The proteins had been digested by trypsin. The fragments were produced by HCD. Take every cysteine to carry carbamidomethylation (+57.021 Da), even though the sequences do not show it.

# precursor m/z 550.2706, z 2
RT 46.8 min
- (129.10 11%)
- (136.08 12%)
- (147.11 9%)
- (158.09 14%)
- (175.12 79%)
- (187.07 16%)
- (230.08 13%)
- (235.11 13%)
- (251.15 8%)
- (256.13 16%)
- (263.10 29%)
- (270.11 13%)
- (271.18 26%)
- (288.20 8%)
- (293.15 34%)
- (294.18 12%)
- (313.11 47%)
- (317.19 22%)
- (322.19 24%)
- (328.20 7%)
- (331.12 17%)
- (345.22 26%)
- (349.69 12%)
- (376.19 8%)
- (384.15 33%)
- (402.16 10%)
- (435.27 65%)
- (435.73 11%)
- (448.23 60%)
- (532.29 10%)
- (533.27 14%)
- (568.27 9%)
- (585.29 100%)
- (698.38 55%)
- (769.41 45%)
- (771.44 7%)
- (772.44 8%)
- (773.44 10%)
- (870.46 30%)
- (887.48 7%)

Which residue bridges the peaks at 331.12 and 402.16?
Here the gap is 71.04, a match for alanine (A) with its residue mass of 71.04.

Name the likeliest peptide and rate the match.
(carb)-GETALHMAAR, probability 0.99

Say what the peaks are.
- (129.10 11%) n/a
- (136.08 12%) n/a
- (147.11 9%) n/a
- (158.09 14%) y1-NH3
- (175.12 79%) y1
- (187.07 16%) n/a
- (230.08 13%) b2
- (235.11 13%) n/a
- (251.15 8%) internal LH
- (256.13 16%) n/a
- (263.10 29%) n/a
- (270.11 13%) n/a
- (271.18 26%) n/a
- (288.20 8%) n/a
- (293.15 34%) y5^2+
- (294.18 12%) n/a
- (313.11 47%) b3-H2O
- (317.19 22%) y3
- (322.19 24%) internal ALH
- (328.20 7%) n/a
- (331.12 17%) b3
- (345.22 26%) n/a
- (349.69 12%) y6^2+
- (376.19 8%) n/a
- (384.15 33%) b4-H2O
- (402.16 10%) b4
- (435.27 65%) n/a
- (435.73 11%) y8^2+
- (448.23 60%) y4
- (532.29 10%) n/a
- (533.27 14%) n/a
- (568.27 9%) y5-NH3
- (585.29 100%) y5
- (698.38 55%) y6
- (769.41 45%) y7
- (771.44 7%) n/a
- (772.44 8%) n/a
- (773.44 10%) n/a
- (870.46 30%) y8
- (887.48 7%) n/a

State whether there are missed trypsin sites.
No missed sites.

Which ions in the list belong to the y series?
y1, y3, y4, y5, y6, y7 and y8.

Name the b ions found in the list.
b2, b3 and b4.